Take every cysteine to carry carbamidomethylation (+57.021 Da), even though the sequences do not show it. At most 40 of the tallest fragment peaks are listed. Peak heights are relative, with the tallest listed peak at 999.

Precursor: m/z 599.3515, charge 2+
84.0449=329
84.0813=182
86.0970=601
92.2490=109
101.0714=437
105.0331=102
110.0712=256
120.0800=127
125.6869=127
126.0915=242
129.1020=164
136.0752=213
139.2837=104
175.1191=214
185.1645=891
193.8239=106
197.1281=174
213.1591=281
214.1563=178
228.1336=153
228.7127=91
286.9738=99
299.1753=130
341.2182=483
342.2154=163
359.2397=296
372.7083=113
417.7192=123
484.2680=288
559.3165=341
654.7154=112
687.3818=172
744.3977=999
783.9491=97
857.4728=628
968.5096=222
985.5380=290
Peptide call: LVQLGQAEK[Propionyl]R
Probability: 0.90
Error: +0.6 ppm | Bonds covered: 7 of 9 | Organism: Mus musculus | Residues the ladder does not order: L1-V2, A7-E8
Ions assigned: y1 +R 175.12, y2 +K[Propionyl] 359.24, y4 +AE 559.32, y5 +Q 687.38, y6 +G 744.40, y6++ 372.71, y7 +L 857.47, y8 +Q 985.54, b2 +LV 213.16, b3 +Q 341.22, y2-NH3 342.22, y8-NH3 968.51, y8-H2O++ 484.27, a2 185.16, int VQ 228.13, immonium E-H2O 84.04, immonium L/I 86.10, immonium Q 101.07

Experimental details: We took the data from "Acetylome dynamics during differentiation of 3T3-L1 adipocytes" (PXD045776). Organism of origin: Mus musculus. The sample: strain: 3T3-L1; material: differentiating adipocyte cells; extract: acetyl-lysine peptide immunoaffinity enrichment. Protein cleavage by trypsin. Acquired on Q Exactive HF.